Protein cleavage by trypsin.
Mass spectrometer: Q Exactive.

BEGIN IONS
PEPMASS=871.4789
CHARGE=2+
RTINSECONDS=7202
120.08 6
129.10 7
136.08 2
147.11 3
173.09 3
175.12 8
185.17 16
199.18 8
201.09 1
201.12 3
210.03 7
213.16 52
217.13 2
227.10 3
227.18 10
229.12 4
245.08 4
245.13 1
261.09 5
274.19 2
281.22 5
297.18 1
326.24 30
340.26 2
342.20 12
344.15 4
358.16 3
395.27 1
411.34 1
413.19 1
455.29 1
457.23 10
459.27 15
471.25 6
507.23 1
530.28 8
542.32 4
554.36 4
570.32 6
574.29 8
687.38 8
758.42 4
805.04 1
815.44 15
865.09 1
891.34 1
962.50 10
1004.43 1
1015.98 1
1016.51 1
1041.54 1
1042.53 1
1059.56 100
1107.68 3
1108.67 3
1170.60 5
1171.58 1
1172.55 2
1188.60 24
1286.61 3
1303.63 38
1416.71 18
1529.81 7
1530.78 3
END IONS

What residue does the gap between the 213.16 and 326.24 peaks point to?
The step is 113.08; leucine or isoleucine (L/I) has residue mass 113.08 and matches it.

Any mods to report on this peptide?
Modifications to report: none.

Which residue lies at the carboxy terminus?
Arginine (R)

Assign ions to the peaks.
y10 1059.56
b2 213.16
y12 1303.63
b3 326.24
y11 1188.60
y13 1416.71
a2 185.17
y4 459.27
y8 815.44
internal LLD 342.20
y9 962.50
internal LL 227.18
internal LL-CO 199.18
y10²⁺ 530.28
y5 574.29
y6 687.38
y1 175.12
internal LLDE 471.25
imm. F 120.08
y11-H2O 1170.60
y7 758.42
internal DE 245.08
internal LD 229.12
b5 554.36
internal LDE 358.16
internal LD-CO 201.12
internal EP 227.10
y12-NH3 1286.61
internal PF-CO 217.13
y2 274.19
internal LLL 340.26
internal LLLD 455.29
y10-NH3 1042.53
y10-H2O 1041.54
y11-NH3 1171.58
internal PF 245.13

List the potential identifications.
VLLLDEPFGALDANVR (prob. 0.99)

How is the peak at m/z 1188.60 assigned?
Peak at m/z 1188.60, assigned y11: the last 11 residues (EPFGALDANVR), charge 1+.

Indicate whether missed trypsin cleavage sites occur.
Missed cleavages: none.

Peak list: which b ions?
b2, b3 and b5.

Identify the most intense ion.
The peak at m/z 1059.56 is assigned to y10, which represents the last 10 residues (PFGALDANVR), charge 1+.